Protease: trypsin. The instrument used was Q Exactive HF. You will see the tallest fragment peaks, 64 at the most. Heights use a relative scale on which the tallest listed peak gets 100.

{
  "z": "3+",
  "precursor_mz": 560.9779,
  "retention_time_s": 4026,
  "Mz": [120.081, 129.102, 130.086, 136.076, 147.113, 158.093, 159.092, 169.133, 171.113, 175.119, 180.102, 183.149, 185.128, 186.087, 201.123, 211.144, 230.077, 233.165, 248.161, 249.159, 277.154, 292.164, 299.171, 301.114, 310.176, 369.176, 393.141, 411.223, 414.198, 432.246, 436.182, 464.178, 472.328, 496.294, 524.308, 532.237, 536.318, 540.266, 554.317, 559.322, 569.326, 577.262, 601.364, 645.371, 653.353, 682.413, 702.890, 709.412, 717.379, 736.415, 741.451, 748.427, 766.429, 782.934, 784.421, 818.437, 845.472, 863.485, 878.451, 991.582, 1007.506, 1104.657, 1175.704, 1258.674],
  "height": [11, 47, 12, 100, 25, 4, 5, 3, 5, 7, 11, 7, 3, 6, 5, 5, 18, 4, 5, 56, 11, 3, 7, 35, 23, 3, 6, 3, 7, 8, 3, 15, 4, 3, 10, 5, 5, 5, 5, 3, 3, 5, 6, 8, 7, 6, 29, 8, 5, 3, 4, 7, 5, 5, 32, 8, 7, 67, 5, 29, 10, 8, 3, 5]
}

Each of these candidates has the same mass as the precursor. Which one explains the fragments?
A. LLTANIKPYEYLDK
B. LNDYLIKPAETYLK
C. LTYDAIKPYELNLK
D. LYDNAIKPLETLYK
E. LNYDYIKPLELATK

Pick D, LYDNAIKPLETLYK. b and y ion matches: 2 for A, 7 for B, 2 for C, 18 for D and 6 for E.

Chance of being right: 0.99
Interpreted peaks: y1 at 147.113, y2 at 310.176, y4 at 524.308, y5 at 653.353, y6 at 766.429, y7 at 863.485, y7^2 at 432.246, y8 at 991.582, y8^2 at 496.294, y9 at 1104.657, y10 at 1175.704, y11^2 at 645.371, y12^2 at 702.890, y13^2 at 784.421, b2 at 277.154, b5 at 577.262, b7 at 818.437, b11 at 1258.674, y1-H2O at 129.102, y1-NH3 at 130.086, y2-H2O at 292.164, y6-H2O at 748.427, y7-H2O at 845.472, a2 at 249.159, int. NA-CO at 158.093, int. PL-CO at 183.149, int. AI at 185.128, int. NA at 186.087, int. PL at 211.144, int. DN at 230.077, int. NAI at 299.171, int. DNA at 301.114, int. YDN at 393.141, int. DNAI at 414.198, int. YDNA at 464.178, int. PLETL at 554.317, int. PLETLY at 717.379, immonium Y at 136.076